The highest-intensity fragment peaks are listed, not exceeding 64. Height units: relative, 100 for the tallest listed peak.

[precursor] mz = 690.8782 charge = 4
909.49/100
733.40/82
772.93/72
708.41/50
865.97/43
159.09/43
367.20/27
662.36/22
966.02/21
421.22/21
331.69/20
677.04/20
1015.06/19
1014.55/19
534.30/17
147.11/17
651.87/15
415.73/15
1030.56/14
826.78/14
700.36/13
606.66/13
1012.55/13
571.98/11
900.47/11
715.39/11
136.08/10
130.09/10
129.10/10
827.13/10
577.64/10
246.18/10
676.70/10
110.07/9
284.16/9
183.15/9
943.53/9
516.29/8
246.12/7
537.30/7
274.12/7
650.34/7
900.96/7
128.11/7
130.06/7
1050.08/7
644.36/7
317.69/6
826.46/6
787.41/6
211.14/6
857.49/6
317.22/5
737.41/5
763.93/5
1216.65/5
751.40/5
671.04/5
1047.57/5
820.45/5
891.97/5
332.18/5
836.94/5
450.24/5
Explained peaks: 147.11 y_1, 246.18 y_2, 317.22 y_3, 537.30 y_5, 700.36 y_6, 1047.57 y_9, 651.87 y_11²⁺, 708.41 y_12²⁺, 772.93 y_13²⁺, 865.97 y_14²⁺, 577.64 y_14³⁺, 909.49 y_15²⁺, 606.66 y_15³⁺, 966.02 y_16²⁺, 644.36 y_16³⁺, 1014.55 y_17²⁺, 676.70 y_17³⁺, 1050.08 y_18²⁺, 826.46 y_21³⁺, 284.16 b_2, 421.22 b_3, 534.30 b_4, 662.36 b_5, 331.69 b_5²⁺, 733.40 b_6, 367.20 b_6²⁺, 415.73 b_7²⁺, 943.53 b_8, 1030.56 b_9, 1216.65 b_10, 857.49 b_14²⁺, 571.98 b_14³⁺, 129.10 y_1-H2O, 130.09 y_1-NH3, 763.93 y_13-H2O²⁺, 900.47 y_15-H2O²⁺, 516.29 b_4-H2O, 715.39 b_6-H2O, 1012.55 b_9-H2O, 128.11 a_1, 183.15 PL-CO internal, 211.14 PL internal, 246.12 SW-CO internal, 274.12 SW internal, 450.24 HIQA internal, 110.07 H immonium, 136.08 Y immonium, 159.09 W immonium, 677.04 y_17³⁺ M+1
Peptide call: (ac)-LQHIQAPLSWELVRPHIYGYAVK, near certain, 99%
Mods: acetylation on the N-terminus; Calculated monoisotopic mass: 2759.4911 Da; Precursor mass error: -2.7 ppm; Bonds covered: 17 of 22; Protein: Thiol S-methyltransferase TMT1A (TMT1A, Q9H8H3); Measured neutral mass: 2759.484 Da

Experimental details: In terms of species, the sample is from Homo sapiens. Digestion enzyme: trypsin. Fragmentation type: HCD.